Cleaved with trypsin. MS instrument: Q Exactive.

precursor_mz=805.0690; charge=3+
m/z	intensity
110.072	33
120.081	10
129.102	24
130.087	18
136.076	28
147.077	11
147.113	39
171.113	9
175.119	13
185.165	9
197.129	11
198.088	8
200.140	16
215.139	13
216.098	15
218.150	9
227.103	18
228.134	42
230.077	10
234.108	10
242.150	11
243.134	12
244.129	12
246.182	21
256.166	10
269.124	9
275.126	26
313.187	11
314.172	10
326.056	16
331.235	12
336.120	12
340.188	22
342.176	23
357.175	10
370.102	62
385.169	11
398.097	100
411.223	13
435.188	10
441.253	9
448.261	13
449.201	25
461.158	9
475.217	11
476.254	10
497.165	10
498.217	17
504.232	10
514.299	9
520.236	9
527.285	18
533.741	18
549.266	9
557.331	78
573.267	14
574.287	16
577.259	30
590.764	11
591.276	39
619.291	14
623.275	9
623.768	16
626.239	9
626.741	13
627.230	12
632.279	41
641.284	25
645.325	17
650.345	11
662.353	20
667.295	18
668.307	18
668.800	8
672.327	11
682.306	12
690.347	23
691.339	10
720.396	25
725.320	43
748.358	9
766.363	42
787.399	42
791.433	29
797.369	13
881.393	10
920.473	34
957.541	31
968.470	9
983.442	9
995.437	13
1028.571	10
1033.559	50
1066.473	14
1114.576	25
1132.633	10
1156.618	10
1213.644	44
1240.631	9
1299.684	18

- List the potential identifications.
  HHQTYVN[Deamidated]NANTVLEAYPELAK (85%); alternatively HHQTYVNN[Deamidated]ANTVLEAYPELAK (10%)

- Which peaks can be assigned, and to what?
  - 110.072: Imm-H
- 129.102: y1-H2O
- 130.087: y1-NH3
- 136.076: Imm-Y
- 147.113: y1
- 200.140: y2-H2O
- 218.150: y2
- 275.126: b2
- 314.172: LEA internal
- 331.235: y3
- 340.188: PEL internal
- 385.169: b3-H2O
- 411.223: PELA internal
- 498.217: b8++
- 504.232: b4
- 533.741: b9++
- 557.331: y5
- 590.764: b10++
- 632.279: b11-H2O++
- 641.284: b11++
- 667.295: b5
- 682.306: b12-NH3++
- 720.396: y6
- 748.358: b6-H2O
- 766.363: b6
- 791.433: y7
- 881.393: b7
- 920.473: y8
- 995.437: b8
- 1033.559: y9
- 1066.473: b9
- 1132.633: y10